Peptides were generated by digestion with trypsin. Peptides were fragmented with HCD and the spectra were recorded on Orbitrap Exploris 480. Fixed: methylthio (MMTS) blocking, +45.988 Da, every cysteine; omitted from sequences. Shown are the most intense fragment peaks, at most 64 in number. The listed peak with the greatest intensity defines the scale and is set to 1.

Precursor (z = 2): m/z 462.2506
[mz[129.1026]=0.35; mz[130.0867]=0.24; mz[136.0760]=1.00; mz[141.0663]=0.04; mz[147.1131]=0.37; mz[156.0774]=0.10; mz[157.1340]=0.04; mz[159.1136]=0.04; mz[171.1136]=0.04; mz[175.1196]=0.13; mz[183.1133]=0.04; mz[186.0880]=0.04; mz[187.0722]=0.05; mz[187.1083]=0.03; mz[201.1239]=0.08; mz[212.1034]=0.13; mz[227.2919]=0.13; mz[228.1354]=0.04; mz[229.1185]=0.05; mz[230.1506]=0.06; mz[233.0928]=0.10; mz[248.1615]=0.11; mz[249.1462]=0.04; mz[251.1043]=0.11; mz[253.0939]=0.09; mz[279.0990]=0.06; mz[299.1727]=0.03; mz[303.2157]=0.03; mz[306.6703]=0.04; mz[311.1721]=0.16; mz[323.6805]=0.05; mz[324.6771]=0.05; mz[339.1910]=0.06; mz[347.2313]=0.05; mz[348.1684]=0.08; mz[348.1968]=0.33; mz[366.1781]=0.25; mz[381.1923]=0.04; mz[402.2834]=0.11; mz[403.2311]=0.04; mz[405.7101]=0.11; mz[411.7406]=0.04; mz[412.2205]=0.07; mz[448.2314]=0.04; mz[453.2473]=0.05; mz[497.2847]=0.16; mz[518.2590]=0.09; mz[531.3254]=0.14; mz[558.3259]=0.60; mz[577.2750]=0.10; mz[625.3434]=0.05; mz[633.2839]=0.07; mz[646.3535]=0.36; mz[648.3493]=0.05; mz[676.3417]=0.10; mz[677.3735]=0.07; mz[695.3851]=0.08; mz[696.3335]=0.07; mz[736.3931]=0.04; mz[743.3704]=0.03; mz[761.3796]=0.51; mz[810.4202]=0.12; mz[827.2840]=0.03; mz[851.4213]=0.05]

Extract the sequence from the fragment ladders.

Precursor at m/z 462.2506 and 2+, hence neutral mass 922.487 Da.

y ions: C-terminus first, starting mass water plus a proton (19.018):
y1 147.1131: +128.0953 = K
y2 248.1615: +101.0484 = T
y3 347.2313: +99.0698 = V
y5 558.3259: +211.0946 = tentatively N + P, order unknown
y6 695.3851: +137.0592 = H
y7 810.4202: +115.0351 = D
Delta (MH+ - last y): 113.07 = L/I

Beginning at a proton (1.007), read the b ions from the N-terminus:
b2 229.1185: +228.1112 = tentatively D + L/I, or E + V, or M + P, order unknown
b3 366.1781: +137.0596 = H
b5 577.2750: +211.0969 = tentatively N + P, order unknown
b6 676.3417: +99.0667 = V
From the final b ion to the full peptide (MH+, water subtracted): 229.14 = tentatively K + T, order unknown

Together the steps give LDH[gap 211.0969]VTK, with each open stretch written as its mass. L = Leu or Ile.

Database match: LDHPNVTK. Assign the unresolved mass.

211.0969 = PN (calculated 211.096)
Its calculated mass is 922.487 Da, and the precursor gives 922.487.

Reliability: 99%
What each peak is:
m/z 558.3259: y5
m/z 147.1131: y1
m/z 129.1026: y1-H2O
m/z 348.1968: y6^2+
m/z 366.1781: b3
m/z 130.0867: y1-NH3
m/z 311.1721: int(PNV)
m/z 810.4202: y7
m/z 405.7101: y7^2+
m/z 248.1615: y2
m/z 577.2750: b5
m/z 676.3417: b6
m/z 201.1239: a2
m/z 348.1684: b3-H2O
m/z 695.3851: y6
m/z 412.2205: int(PNVT)
m/z 677.3735: y6-H2O
m/z 339.1910: y6-H2O^2+
m/z 230.1506: y2-H2O
m/z 453.2473: p-H2O^2+
m/z 229.1185: b2
m/z 347.2313: y3
m/z 648.3493: a6
m/z 448.2314: int(HPNV)